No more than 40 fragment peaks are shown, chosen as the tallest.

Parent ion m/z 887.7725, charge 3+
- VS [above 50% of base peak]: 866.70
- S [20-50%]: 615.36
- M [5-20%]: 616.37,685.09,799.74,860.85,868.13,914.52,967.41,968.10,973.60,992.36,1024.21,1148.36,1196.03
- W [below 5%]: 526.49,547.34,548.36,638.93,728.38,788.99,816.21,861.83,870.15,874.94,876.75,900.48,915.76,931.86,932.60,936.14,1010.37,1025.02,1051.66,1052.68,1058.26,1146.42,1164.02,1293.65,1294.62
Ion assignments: {"y5": 615.36, "y6 +L": 728.38, "y8 +DA": 914.52, "y9 +H": 1051.66, "y12²⁺ +STE": 685.09, "y18²⁺": 1058.26, "b3 +[TMT6plex]-SVM": 547.34, "b9": 1293.65, "b15²⁺": 967.41, "b16²⁺ +L": 1024.21, "y14²⁺ or y7": 799.74, "y5+i": 616.37, "y9+i": 1052.68}
Proposed peptide: [TMT6plex]-SVMM[Oxidation]WALNDSTEHDALPFVPR [highly likely]; [TMT6plex]-SVM[Oxidation]MWALNDSTEHDALPFVPR [less likely]
The doubt is over which residue is modified.
Mods: a TMT 6/10/11-plex tag on the N-terminus and oxidation on M4; Elemental formula: C115[13C]4H182N29[15N]O35S2; Calculated mass: 2660.2930 Da; Precursor mass error: +1.0 ppm; Matched intensity: 32%; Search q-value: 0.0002; Source protein: Guanine nucleotide-binding protein (PAPYR_234, A0ABQ8UVT2); Position in protein: 42-62; Taxon: Paratrimastix pyriformis; Stretches of unproven order: S1-M3, M4-D9, S10-E12, D14-A15, P17-R21

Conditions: Source organism: Paratrimastix pyriformis. Sample conditions: material: cells; tmt channels: differential centrifugation subcellular fractions (LOPIT). Peptides were produced with trypsin as the protease. Note that the data were acquired on Orbitrap Fusion with CID fragmentation. Expect fragment mass errors of up to 0.5 m/z.